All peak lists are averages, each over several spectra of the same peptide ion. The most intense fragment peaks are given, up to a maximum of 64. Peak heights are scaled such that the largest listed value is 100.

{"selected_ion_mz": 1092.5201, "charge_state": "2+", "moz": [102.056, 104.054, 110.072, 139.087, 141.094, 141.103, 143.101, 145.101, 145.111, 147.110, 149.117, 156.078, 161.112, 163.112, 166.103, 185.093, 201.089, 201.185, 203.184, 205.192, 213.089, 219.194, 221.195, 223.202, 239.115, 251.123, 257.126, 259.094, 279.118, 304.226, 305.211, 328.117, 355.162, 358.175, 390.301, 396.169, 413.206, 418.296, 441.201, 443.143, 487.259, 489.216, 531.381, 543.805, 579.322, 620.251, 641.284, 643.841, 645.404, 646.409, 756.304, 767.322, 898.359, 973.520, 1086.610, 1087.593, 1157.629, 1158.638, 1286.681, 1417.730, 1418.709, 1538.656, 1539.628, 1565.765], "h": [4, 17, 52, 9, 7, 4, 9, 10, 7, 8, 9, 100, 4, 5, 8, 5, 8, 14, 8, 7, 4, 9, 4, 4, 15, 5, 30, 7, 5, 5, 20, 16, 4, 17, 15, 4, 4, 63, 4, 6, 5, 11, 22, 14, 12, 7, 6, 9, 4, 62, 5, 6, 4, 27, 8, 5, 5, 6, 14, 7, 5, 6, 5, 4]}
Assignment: [iTRAQ8plex]-IIDPDDIAEMFMMTTH
Probability correct: 0.99
Elemental formula: C88[13C]7H150N21[15N]O30S3; Theoretical neutral mass: 2183.0256 Da; Share of listed intensity explained: 73%; Bonds covered: 13 of 15; From protein: Hydrogenase 3 maturation protease (hycI, P0AEV9); Residues: 75-90; Organism: Escherichia coli; Order not shown by the fragments: P4-D6
Fragment matches: 102.056: E immonium, 104.054: M immonium, 110.072: H immonium, 156.078: y1+, 185.093: int. DP-CO, 201.089: int. AE, 213.089: int. DP, 239.115: y2-H2O+, 251.123: int. MF-CO, 257.126: y2+, 279.118: int. MF, 305.211: tag ion, 328.117: int. DPD, 358.175: y3+, 390.301: a1+, 418.296: b1+, 441.201: int. IDPD, 443.143: int. DPDD, 489.216: y4+, 531.381: b2+, 620.251: y5+, 641.284: int. PDDIAE, 646.409: b3+, 767.322: y6+, 898.359: y7+, 973.520: b6+, 1086.610: b7+, 1157.629: b8+, 1158.638: b8+ isotope, 1286.681: b9+, 1417.730: b10+, 1538.656: y13+

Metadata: This one is from Escherichia coli. The peptide ions were fragmented by HCD.